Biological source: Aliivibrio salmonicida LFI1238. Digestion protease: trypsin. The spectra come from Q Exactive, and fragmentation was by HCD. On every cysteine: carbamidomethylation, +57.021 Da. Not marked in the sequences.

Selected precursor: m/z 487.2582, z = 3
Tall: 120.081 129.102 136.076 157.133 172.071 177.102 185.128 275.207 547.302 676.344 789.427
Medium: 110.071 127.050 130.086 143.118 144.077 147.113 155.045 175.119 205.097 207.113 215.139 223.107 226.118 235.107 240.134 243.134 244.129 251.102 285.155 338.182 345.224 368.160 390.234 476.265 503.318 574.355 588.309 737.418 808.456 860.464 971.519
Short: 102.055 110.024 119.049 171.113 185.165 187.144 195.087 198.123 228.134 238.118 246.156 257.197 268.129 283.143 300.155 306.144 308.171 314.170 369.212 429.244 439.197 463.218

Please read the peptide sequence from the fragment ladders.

The precursor has m/z 487.2582 and charge 3+, which gives a neutral mass of 1458.753 Da.

y series, read from the C-terminus, beginning at water plus a proton (19.018):
y1 147.113: +128.095 = K
y2 275.207: +128.094 = K
y3 390.234: +115.027 = D
y4 503.318: +113.084 = L/I
y5 574.355: +71.037 = A
y6 737.418: +163.063 = Y
y7 808.456: +71.038 = A
y8 971.519: +163.063 = Y
Delta (MH+ - last y): 488.24 = residues left unassigned

b ladder as read from the N-terminus, with a proton (1.007) as the base:
b2 172.071: +171.064 = possibly G + N
b3 285.155: +113.084 = L/I

Joining the ladders at b 285.155 and y 971.519: 204.09 = possibly F + G

That gives {171.064}L{204.09}YAYALDKK; these steps do not settle the rest. Leu and Ile weigh the same, so both are written L.

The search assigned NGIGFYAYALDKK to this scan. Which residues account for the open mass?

171.064 = NG (calculated 171.064)
204.09 = GF (calculated 204.090)
The whole peptide comes to 1458.751 Da, against 1458.753 measured.

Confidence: very high
Peak labels: y1 +K at 147.113 | y2 +K at 275.207 | y3 +D at 390.234 | y4 +L at 503.318 | y5 +A at 574.355 | y6 +Y at 737.418 | y6(2+) at 369.212 | y7 +A at 808.456 | y8 +Y at 971.519 | y10(2+) +GF at 588.309 | b2 +NG at 172.071 | b3 +I at 285.155 | y1-H2O at 129.102 | y1-NH3 at 130.086 | y2-H2O at 257.197 | b2-NH3 at 155.045 | b3-NH3 at 268.129 | a2 at 144.077 | internal-GI-CO at 143.118 | internal-GI at 171.113 | internal-GF-CO at 177.102 | internal-GF at 205.097 | internal-YA-CO at 207.113 | internal-GIG at 228.134 | internal-YA at 235.107 | internal-DK at 244.129 | internal-ALD at 300.155 | internal-AYA at 306.144 | internal-GFY at 368.160 | internal-GFYA at 439.197 | internal-YALD at 463.218 | immonium F at 120.081 | immonium Y at 136.076
Probably co-isolated: IALEAMVAR (2+), giving y1 at 175.119 | b2 at 185.128 | y2 at 246.156 | y3 at 345.224 | y4 at 476.265 | y5 at 547.302 | y6 at 676.344 | y7 at 789.427 | y8 at 860.464